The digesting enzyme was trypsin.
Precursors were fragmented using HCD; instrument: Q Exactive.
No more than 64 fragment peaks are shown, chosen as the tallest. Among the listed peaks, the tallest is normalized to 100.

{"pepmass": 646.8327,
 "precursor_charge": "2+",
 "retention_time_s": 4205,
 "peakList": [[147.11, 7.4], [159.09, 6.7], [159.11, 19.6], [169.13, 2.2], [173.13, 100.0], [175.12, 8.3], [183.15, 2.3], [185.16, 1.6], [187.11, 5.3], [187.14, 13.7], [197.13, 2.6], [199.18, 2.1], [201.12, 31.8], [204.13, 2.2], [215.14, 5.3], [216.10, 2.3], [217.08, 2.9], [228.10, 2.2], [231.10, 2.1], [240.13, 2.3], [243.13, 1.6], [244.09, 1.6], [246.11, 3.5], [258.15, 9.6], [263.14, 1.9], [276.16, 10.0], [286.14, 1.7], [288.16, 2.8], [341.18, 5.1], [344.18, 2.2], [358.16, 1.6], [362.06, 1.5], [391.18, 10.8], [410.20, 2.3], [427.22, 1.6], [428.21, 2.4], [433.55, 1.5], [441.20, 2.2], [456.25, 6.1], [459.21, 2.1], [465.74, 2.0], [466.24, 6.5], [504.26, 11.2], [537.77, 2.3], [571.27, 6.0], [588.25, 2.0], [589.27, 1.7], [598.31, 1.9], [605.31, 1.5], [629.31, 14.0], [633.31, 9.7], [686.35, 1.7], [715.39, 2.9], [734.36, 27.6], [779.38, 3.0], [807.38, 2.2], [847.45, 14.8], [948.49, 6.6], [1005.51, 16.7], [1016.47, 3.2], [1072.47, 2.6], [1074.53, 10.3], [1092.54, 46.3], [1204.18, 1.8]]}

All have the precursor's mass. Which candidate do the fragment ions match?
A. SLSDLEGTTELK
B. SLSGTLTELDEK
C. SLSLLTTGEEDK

Answer: B, SLSGTLTELDEK. How many b and y ions match? 5 for A, 12 for B and 6 for C.

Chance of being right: 0.99
Marked peaks:
y1 147.11
a2 173.13
int(TL-CO) 187.14
int(TL-H2O) 197.13
b2 201.12
int(TL) 215.14
int(SGT-H2O) 228.10
int(TE) 231.10
int(EL) 243.13
int(SGT) 246.11
y2-H2O 258.15
y2 276.16
b3 288.16
int(LTE) 344.18
int(ELD) 358.16
y3 391.18
b5-H2O 428.21
int(TELD) 459.21
y8-H2O^2+ 465.74
y4 504.26
y10-H2O^2+ 537.77
y5 633.31
y6 734.36
y7 847.45
y8 948.49
y9 1005.51
y10-H2O 1074.53
y10 1092.54